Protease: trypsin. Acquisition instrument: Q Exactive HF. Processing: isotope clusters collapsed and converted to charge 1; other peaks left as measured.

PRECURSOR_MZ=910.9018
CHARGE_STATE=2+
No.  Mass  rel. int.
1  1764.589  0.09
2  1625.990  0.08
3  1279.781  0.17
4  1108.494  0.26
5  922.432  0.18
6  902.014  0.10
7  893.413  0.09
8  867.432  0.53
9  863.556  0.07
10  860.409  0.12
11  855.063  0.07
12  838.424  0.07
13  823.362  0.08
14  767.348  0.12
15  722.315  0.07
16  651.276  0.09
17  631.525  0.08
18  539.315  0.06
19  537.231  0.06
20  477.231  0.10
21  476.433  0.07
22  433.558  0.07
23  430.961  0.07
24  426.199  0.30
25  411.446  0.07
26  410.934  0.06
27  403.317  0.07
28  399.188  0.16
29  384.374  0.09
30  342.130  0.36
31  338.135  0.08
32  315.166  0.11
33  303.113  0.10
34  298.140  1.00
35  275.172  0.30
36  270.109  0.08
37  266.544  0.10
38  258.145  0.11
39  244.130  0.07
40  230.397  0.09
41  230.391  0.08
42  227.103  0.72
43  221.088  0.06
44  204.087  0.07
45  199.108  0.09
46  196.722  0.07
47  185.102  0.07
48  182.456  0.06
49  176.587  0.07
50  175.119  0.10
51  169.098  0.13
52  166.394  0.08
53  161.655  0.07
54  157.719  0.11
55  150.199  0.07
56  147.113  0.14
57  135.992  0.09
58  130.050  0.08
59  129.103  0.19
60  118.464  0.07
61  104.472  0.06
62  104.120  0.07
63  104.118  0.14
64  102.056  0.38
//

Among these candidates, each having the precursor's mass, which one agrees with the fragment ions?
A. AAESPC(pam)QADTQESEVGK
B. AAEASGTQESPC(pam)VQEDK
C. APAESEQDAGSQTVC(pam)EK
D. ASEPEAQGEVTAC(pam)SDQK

The peptide is ASEPEAQGEVTAC(pam)SDQK (D).

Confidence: 0.90
Interpreted peaks: 147.113: y1, 275.172: y2, 477.231: y4, 651.276: y5, 722.315: y6, 823.362: y7, 922.432: y8, 1108.494: y10, 767.348: y14 2+, 129.103: y1-H2O, 258.145: y2-NH3, 270.109: b3-H2O, 102.056: imm. E